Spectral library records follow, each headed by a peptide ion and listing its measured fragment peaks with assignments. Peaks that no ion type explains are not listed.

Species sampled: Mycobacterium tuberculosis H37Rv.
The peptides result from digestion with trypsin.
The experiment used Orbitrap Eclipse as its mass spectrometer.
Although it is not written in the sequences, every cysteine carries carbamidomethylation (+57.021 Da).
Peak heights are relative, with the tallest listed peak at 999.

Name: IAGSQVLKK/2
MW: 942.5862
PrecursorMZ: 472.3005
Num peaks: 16
129.1019 767 y1-H2O
130.0859 372 y1-NH3
147.1127 999 y1
157.1332 656 a2
185.1286 236 b2
275.2072 153 y2
372.1889 206 internal-GSQV
380.2411 177 y7++
388.2928 102 y3
415.7595 290 y8++
416.2623 291 y8++ 13C
487.3624 87 y4
556.3135 89 b6
741.4625 77 y7-H2O
759.4761 874 y7
830.5135 896 y8
Conf.: almost certain, 99%

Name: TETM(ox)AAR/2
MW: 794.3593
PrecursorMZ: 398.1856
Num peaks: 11
158.0923 161 y1-NH3
175.1186 881 y1
203.1023 635 a2
231.0966 167 b2
246.1562 98 y2
400.2306 787 y4-CH4SO
464.2291 134 y4
548.2486 287 y5-NH3
565.2733 999 y5
676.3051 129 y6-H2O
694.3155 316 y6
Conf.: almost certain, 98%

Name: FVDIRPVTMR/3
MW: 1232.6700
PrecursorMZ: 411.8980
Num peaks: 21
120.0808 745 imm. F
158.0928 42 y1-NH3
173.1283 35 internal-VT-CO
175.1189 203 y1
197.1287 33 internal-PV
201.1238 147 internal-VT
219.1493 226 a2
229.1200 38 internal-DI
270.1945 39 internal-IR
298.1793 29 internal-PVT
302.1690 34 y5++
371.7052 30 y6-NH3++
380.2195 39 y6++
385.2191 39 internal-DIR
436.7619 999 y7++
494.2749 386 y8++
506.2740 30 y4
543.8099 155 y9++
603.3304 361 y5
742.4094 60 y6-NH3
970.5121 36 y8-NH3
Conf.: almost certain, 99%

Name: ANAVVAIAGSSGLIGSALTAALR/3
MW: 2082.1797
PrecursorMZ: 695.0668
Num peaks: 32
143.1181 47 internal-AV-CO
157.1330 51 internal-AI-CO
169.0602 37 b2-NH3
171.1126 40 internal-AV
175.1187 98 y1
185.1286 37 internal-AI
186.0872 139 b2
257.1245 271 b3
288.2036 53 y2
328.1985 71 a4
339.1667 53 b4-NH3
356.1938 166 b4
359.2410 75 y3
430.2783 101 y4
455.2599 68 b5
509.2747 63 b6-NH3
526.2968 104 b6
531.3262 270 y5
622.3497 62 b7-NH3
639.3807 78 b7
644.4100 254 y6
710.4183 60 b8
715.4450 140 y7
802.4786 222 y8
841.4887 56 y9-H2O
859.5005 999 y9
972.5836 320 y10
980.5137 73 b12-H2O
1085.6605 41 y11
1142.6912 71 y12
1229.7258 42 y13
1373.7745 40 y15
Conf.: almost certain, 99%

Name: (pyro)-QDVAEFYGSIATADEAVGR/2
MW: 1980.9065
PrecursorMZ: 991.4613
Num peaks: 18
120.0810 178 imm. F
136.0753 173 imm. Y
175.1194 494 y1
232.1413 213 y2
298.1387 233 a3
300.1558 180 internal-VAE
326.1351 517 b3
369.1776 222 a4
397.1717 999 b4
526.2172 989 b5
531.2883 411 y5
673.2875 263 b6
818.4012 398 y8
889.4444 607 y9
1002.5164 301 y10
1146.5812 660 y12
1309.6284 362 y13
1456.7159 220 y14
Conf.: almost certain, 99%